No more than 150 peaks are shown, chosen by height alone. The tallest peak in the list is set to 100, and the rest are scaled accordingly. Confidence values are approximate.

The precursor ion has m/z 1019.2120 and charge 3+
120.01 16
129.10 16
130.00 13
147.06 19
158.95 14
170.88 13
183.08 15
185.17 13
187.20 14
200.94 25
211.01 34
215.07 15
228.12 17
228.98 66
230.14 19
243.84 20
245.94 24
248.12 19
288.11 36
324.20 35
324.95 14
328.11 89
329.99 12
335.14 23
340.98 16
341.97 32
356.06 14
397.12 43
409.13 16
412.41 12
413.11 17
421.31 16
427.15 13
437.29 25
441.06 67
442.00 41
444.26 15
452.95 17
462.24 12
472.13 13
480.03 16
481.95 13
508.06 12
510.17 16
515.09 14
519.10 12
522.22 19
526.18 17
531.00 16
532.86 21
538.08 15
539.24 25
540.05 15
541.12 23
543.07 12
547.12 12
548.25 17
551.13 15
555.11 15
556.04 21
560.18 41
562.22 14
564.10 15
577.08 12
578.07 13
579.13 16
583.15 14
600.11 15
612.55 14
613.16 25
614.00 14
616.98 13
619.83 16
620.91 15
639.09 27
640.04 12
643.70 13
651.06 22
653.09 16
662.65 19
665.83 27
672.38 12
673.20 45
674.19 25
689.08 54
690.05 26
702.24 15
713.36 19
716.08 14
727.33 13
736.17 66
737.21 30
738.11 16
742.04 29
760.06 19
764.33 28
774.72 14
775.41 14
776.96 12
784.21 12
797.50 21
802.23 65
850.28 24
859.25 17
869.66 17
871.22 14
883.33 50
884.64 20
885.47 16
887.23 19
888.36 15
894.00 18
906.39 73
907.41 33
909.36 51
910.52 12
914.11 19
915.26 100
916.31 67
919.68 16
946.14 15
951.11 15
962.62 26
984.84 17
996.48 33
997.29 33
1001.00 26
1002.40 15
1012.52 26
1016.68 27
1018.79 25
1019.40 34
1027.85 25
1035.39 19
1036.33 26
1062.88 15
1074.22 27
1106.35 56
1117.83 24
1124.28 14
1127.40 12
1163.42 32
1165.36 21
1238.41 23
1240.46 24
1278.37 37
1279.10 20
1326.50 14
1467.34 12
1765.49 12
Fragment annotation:
915.26 → b7
906.39 → y9
916.31 → b7 13C
736.17 → y7
802.23 → b6
1106.35 → y11
689.08 → y14 2+
909.36 → y18 2+
1278.37 → y13
907.41 → y9 13C
1163.42 → y12
737.21 → y7 13C
639.09 → b5
335.14 → y3
248.12 → y2
1035.39 → y10
147.06 → y1
158.95 → imm. W
578.07 → y5
784.21 → b6-H2O
640.04 → b5 13C
1127.40 → y22 2+
Proposed sequence: IEPLWYLPIIPMVLVN[+0.9840]GAEGIGTGWSTK (probable)
Elemental formula: C145H223N31O39S
Theoretical neutral mass: 3054.6140 Da
Error: +0.0 ppm
Explained intensity: 24%
Bond coverage: 15 of 27
Source protein: DNA topoisomerase 2 (Top2, P15348)
Protein's organism: Drosophila melanogaster
Neutral mass: 3054.614 Da

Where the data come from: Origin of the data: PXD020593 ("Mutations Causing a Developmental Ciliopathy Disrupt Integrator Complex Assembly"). Species in the dataset: Drosophila melanogaster and Homo sapiens. The peptides come from proteins digested with trypsin. Spectra from Orbitrap Fusion. Expect fragment mass errors of up to 0.5 m/z.